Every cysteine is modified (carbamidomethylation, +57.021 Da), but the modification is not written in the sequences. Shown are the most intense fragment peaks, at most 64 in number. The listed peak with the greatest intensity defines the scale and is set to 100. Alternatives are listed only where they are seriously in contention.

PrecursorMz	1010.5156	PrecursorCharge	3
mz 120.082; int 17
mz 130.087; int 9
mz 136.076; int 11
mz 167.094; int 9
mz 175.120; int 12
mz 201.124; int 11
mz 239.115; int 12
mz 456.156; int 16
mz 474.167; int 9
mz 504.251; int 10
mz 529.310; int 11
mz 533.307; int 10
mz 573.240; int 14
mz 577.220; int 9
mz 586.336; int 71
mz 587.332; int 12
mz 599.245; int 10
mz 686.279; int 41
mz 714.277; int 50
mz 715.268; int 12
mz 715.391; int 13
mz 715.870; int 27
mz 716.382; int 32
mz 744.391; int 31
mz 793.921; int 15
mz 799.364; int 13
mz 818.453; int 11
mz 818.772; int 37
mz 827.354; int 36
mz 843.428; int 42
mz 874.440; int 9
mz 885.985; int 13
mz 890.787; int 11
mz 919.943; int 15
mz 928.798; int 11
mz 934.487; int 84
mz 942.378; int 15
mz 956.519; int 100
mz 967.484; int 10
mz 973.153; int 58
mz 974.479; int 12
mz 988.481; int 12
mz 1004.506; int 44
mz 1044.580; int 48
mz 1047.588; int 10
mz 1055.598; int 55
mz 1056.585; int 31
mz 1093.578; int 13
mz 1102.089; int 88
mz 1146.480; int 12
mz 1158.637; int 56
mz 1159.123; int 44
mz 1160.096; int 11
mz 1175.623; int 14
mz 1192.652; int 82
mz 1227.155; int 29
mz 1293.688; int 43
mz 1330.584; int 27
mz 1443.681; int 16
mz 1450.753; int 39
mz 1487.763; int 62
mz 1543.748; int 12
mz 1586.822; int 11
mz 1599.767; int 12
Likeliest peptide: IDMGCHIDGFIALVGHTHVLQEGPLSGR
Confidence in the match: very high
Chemical formula: C132H209N39O39S2
Monoisotopic mass: 3028.5011 Da
Error: +7.9 ppm
Intensity explained: 67%
Taxon: Arabidopsis thaliana
Observed mass: 3028.525 Da
Order not shown by the fragments: I1-M3, G4-C5, G9-F10, Q21-E22, P24-G27
Annotated peaks:
* 175.120 = y1 +R
* 529.310 = y5
* 586.336 = y6 +G
* 843.428 = y8 +QE
* 956.519 = y9 +L
* 1055.598 = y10 +V
* 1192.652 = y11 +H
* 1293.688 = y12 +T
* 715.870 = y13²⁺ +H
* 1487.763 = y14 +G
* 744.391 = y14²⁺
* 1586.822 = y15 +V
* 793.921 = y15²⁺
* 885.985 = y17²⁺ +AL
* 1044.580 = y20²⁺ +GFI
* 1102.089 = y21²⁺ +D
* 1158.637 = y22²⁺ +I
* 1227.155 = y23²⁺ +H
* 890.787 = y25³⁺ +GC
* 577.220 = b5
* 714.277 = b6 +H
* 827.354 = b7 +I
* 942.378 = b8 +D
* 1146.480 = b10 +GF
* 1330.584 = b12 +IA
* 1443.681 = b13 +L
* 1599.767 = b15 +VG
* 1175.623 = y11-NH3
* 1093.578 = y21-NH3²⁺
* 201.124 = a2
* 686.279 = a6
* 799.364 = a7
* 1004.506 = precursor-H2O³⁺
* 239.115 = int HT
* 120.082 = F immonium

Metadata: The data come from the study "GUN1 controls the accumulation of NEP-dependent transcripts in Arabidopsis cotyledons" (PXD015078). Sample species: Arabidopsis thaliana. Soluble protein extracts from 6-day-old seedlings grown on plates with or without the plastid translation inhibitor lincomycin were analysed by DDA proteomics to find chloroplast transit peptide fragments. Wild type and gun1 mutants were compared; the runs here are wild type (Col-0) only. Soluble proteins from ground 6 DAS seedlings in HEPES buffer, short SDS-PAGE, in-gel trypsin digestion; nanoLC on a 40 cm C18 column, 60 min gradient, Q Exactive HF DDA (top 30). Sample conditions: strain: Col-0; genotype: wild type; material: seedlings (cotyledons); treatment: lincomycin; time: 6 days after sowing; extract: soluble protein fraction. Enzymatic digestion was performed using trypsin.